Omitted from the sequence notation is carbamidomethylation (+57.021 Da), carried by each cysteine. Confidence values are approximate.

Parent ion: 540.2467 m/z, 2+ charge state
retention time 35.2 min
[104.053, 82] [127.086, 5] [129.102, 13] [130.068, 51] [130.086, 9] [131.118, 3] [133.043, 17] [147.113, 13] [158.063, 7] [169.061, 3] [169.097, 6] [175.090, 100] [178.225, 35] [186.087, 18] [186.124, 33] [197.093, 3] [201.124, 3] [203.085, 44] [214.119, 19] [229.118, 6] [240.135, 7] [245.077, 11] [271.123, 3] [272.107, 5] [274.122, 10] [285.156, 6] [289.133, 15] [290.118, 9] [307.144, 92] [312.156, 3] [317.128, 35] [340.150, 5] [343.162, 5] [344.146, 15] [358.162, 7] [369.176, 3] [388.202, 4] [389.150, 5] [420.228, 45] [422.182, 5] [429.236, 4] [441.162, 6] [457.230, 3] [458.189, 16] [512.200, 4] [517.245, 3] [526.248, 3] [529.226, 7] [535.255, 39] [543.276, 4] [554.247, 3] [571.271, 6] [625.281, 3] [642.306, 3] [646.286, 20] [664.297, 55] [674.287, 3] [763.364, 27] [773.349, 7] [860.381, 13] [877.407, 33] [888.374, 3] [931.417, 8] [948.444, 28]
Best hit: MANVEDLCK (99%)
Precursor error: +0.1 ppm
Matched intensity: 82%
Cleavages seen: 8 of 8
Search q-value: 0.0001
From protein: Probable nucleolar protein 5-2 (NOP5-2, Q9MAB3)
Protein positions: 23-31
Fragment matches:
  104.05 immonium M
  129.10 y1-H2O
  130.09 y1-NH3
  133.04 immonium C(cam)
  147.11 y1
  175.09 a2
  186.09 int. AN
  186.12 int. NV-CO
  201.12 int. VE-CO
  203.09 b2
  214.12 int. NV
  229.12 int. VE
  245.08 int. ED
  274.12 int. LC
  285.16 int. ANV
  289.13 a3
  290.12 y2-NH3
  307.14 y2
  317.13 b3
  340.15 int. EDL-H2O
  343.16 int. NVE
  344.15 int. VED
  358.16 int. EDL
  389.15 int. DLC
  420.23 y3
  457.23 int. VEDL
  458.19 int. NVED
  517.25 y4-H2O
  535.26 y4
  646.29 y5-H2O
  664.30 y5
  763.36 y6
  773.35 b7
  860.38 y7-NH3
  877.41 y7
  931.42 y8-NH3
  948.44 y8

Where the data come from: The specimen is from Arabidopsis thaliana. Recorded for this sample: strain: Col-0; method: IP-MS, 140 min gradient, Orbitrap. The digestion used trypsin. Precursor fragmentation: HCD.